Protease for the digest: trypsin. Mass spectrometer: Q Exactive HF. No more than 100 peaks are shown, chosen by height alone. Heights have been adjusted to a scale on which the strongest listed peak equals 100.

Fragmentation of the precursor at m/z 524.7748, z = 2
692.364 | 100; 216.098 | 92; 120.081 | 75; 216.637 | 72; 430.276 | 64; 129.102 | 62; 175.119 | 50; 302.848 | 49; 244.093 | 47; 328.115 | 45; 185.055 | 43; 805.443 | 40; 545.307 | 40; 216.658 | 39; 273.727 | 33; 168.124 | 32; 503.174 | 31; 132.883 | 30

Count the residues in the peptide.
Its length is 9 residues.

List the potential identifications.
NEIFDVVGR - 99%

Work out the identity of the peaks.
175.119 [y(1)], 430.276 [y(4)], 545.307 [y(5)], 692.364 [y(6)], 805.443 [y(7)], 244.093 [b(2)], 216.098 [a(2)], 120.081 [imm(F)]

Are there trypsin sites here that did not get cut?
None.